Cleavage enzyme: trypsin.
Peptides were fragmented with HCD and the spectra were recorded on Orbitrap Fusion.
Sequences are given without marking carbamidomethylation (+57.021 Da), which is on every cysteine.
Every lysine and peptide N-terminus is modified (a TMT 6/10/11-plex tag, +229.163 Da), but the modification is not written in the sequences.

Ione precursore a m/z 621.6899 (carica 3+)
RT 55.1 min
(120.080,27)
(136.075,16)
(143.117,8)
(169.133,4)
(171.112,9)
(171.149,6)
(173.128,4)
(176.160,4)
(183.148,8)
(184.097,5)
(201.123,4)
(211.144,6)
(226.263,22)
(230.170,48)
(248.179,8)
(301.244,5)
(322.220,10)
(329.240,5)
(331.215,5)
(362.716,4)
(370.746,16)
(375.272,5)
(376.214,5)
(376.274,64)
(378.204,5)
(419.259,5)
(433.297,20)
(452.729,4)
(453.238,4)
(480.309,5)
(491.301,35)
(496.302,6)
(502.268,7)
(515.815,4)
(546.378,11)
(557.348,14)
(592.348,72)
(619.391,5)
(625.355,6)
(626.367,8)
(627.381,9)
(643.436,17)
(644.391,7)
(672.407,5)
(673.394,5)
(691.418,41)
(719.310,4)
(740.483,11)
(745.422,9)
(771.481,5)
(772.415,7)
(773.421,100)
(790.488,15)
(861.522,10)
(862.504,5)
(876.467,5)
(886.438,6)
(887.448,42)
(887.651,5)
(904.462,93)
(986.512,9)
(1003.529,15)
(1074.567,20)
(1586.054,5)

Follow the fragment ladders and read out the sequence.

From precursor m/z 621.6899 and charge 3+, the neutral mass comes to 1862.048 Da.

y fragments, read from the C-terminus, starting with one water and one proton (19.018):
y1 376.274: +357.256 = K(+229.16)
y2 433.297: +57.023 = G
y3 546.378: +113.081 = L/I
y4 643.436: +97.058 = P
y5 740.483: +97.047 = P
MH+ exceeds the last y ion by 1122.57, corresponding to a stretch that the mass alone does not identify

Reading the b ions from the N-terminus, with a proton (1.007) as the start:
b1 331.215: +330.208 = T with the terminal +229.16
b3 625.355: +294.140 = tentatively F + F
b4 772.415: +147.060 = F
b5 887.448: +115.033 = D
b6 986.512: +99.064 = V

Between the cleavages of b 986.512 and y 740.483, by the precursor mass: 137.07 = H

These singly charged ions give only part of the sequence: T<gap 294.140>FDVHPPLGK. Read L as L or I.

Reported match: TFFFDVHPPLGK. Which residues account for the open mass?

FF weighs 294.137, for the gap of 294.140.
Total: 1862.050 Da calculated, 1862.048 Da from the precursor.

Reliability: 0.99
Peak identities:
y1 +K 376.27
y2 +G 433.30
y3 +L 546.38
y4 +P 643.44
y4++ 322.22
y5 +P 740.48
y5++ 370.75
b1 +T 331.22
b3 +FF 625.36
b4 +F 772.42
b5 +D 887.45
b6 +V 986.51
imm F 120.08
tag ion 230.17